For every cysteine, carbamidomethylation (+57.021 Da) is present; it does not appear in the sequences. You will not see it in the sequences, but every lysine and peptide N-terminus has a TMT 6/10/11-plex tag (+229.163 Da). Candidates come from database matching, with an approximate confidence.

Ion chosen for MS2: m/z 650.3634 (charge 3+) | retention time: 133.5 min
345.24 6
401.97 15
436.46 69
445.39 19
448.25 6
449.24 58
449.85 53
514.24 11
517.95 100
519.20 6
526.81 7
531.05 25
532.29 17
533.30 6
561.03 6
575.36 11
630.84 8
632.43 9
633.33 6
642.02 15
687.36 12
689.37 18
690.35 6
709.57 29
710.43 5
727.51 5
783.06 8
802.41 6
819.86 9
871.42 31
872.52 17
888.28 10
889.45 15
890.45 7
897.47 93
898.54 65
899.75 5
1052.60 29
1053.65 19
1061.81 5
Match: SMLQISYPIDNGIIR
Match confidence: confident
Elemental formula: C84[13C]4H146N21[15N]O25S
Theoretical neutral mass: 1948.0655 Da
Mass error: +1.5 ppm
Matched intensity: 68%
Cleavages seen: 8 of 14
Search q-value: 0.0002
Taxon: Paratrimastix pyriformis
Residues the ladder does not order: S1-M2, L3-Q4, D10-I14
Fragment matches:
345.24 6 none
401.97 15 b5++
436.46 69 none
445.39 19 b6++
448.25 6 b2
449.24 58 y8++
449.85 53 none
514.24 11 none
517.95 100 b7-H2O++
519.20 6 none
526.81 7 b7++
531.05 25 y9++
532.29 17 none
533.30 6 none
561.03 6 none
575.36 11 b8++
630.84 8 y11++
632.43 9 none
633.33 6 none
642.02 15 none
687.36 12 y6
689.37 18 b4
690.35 6 b4 isotope
709.57 29 none
710.43 5 none
727.51 5 none
783.06 8 none
802.41 6 b5
819.86 9 none
871.42 31 b6-H2O
872.52 17 b6-H2O isotope
888.28 10 b14++
889.45 15 b6
890.45 7 b6 isotope
897.47 93 y8
898.54 65 y8 isotope
899.75 5 none
1052.60 29 b7
1053.65 19 b7 isotope
1061.81 5 none

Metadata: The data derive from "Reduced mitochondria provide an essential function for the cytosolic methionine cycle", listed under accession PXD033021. Sample organism: Paratrimastix pyriformis. Proteolytic enzyme: trypsin. The measurements used Orbitrap Fusion as the mass spectrometer and CID for fragmentation. Fragment tolerance: 0.5 m/z.